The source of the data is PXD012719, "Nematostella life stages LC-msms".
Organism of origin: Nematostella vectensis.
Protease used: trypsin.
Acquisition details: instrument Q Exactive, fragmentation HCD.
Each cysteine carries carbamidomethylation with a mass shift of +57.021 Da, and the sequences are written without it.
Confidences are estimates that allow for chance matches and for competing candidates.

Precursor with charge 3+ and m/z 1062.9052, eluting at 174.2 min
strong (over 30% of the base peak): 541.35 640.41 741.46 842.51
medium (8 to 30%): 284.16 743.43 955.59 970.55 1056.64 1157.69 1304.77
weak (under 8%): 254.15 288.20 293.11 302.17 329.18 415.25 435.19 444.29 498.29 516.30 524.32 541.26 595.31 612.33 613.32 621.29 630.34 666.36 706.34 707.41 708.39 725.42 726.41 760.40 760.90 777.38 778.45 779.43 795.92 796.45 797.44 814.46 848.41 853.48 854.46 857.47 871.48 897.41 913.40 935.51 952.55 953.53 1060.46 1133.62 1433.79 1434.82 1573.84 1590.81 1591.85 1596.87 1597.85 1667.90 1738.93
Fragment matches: 288.20 (y2), 444.29 (y4), 541.35 (y5), 640.41 (y6), 741.46 (y7), 842.51 (y8), 955.59 (y9), 1056.64 (y10), 1157.69 (y11), 1304.77 (y12), 1433.79 (y13), 1596.87 (y14), 1667.90 (y15), 1738.93 (y16), 302.17 (b3), 415.25 (b4), 516.30 (b5), 630.34 (b6), 743.43 (b7), 814.46 (b8), 871.48 (b9), 970.55 (b10), 1133.62 (b11), 524.32 (y5-NH3), 708.39 (y13-H2O²⁺), 284.16 (b3-H2O), 498.29 (b5-H2O), 612.33 (b6-H2O), 613.32 (b6-NH3), 725.42 (b7-H2O), 726.41 (b7-NH3), 796.45 (b8-H2O), 797.44 (b8-NH3), 853.48 (b9-H2O), 854.46 (b9-NH3), 952.55 (b10-H2O), 953.53 (b10-NH3), 254.15 (int. VPG), 293.11 (int. YE), 329.18 (int. LTN), 435.19 (int. AAYE)
Leading candidate: STLLTNLAGVYSEVAAYEFTTLTTVPGVIR (confident)
Modified residues: none; Theoretical neutral mass: 3185.6860 Da; Share of listed intensity explained: 89%; Backbone bonds with an ion: 23 of 29; Source protein: Developmentally-regulated GTP-binding protein 1 (NEMVEDRAFT_v1g208563, A7S8U7); Location: 76-105; Taxon: Nematostella vectensis; Observed mass: 3185.694 Da